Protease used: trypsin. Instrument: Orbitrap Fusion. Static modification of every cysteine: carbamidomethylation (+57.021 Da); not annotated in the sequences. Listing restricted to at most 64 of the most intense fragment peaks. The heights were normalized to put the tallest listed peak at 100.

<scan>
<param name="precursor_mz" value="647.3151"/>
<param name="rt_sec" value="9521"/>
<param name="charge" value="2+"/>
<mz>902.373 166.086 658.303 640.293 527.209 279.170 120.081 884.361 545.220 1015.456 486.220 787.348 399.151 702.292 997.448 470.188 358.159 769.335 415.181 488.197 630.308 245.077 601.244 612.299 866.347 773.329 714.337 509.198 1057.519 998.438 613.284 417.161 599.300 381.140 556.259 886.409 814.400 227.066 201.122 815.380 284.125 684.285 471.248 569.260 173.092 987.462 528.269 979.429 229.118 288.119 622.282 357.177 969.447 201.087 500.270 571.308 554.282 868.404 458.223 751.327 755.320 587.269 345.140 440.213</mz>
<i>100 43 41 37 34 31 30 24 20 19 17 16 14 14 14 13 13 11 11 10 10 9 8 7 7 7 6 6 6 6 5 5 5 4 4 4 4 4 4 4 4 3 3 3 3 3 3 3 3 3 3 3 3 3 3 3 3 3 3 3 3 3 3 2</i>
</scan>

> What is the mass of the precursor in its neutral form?
1292.616 Da, which is the difference m/z − 1.00728 multiplied by 2.

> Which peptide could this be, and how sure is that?
1) EATDAGIEDILF (99%)

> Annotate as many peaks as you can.
y_1 (166.086), y_2 (279.170), b_2 (201.087), b_4 (417.161), b_5 (488.197), b_6 (545.220), b_7 (658.303), b_8 (787.348), b_9 (902.373), b_10 (1015.456), b_3-H2O (284.125), b_4-H2O (399.151), b_5-H2O (470.188), b_6-H2O (527.209), b_7-H2O (640.293), b_8-H2O (769.335), b_9-H2O (884.361), b_10-H2O (997.448), a_2 (173.092), a_7 (630.308), a_10 (987.462), internal-DI-CO (201.122), internal-ED-H2O (227.066), internal-DI (229.118), internal-ED (245.077), internal-ATD (288.119), internal-TDAG (345.140), internal-DAGI (357.177), internal-IED (358.159), internal-GIED (415.181), F immonium (120.081)

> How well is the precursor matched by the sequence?
Taking 647.3141 as the calculated m/z, the error equals +1.6 ppm.

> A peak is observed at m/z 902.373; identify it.
The identity of the m/z 902.373 peak is b_9: the first 9 residues (EATDAGIED), charge 1+.

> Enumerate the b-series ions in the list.
b2, b4, b5, b6, b7, b8, b9 and b10.

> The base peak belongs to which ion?
m/z: 902.373 | Ion: b_9 | Description: the first 9 residues (EATDAGIED), charge 1+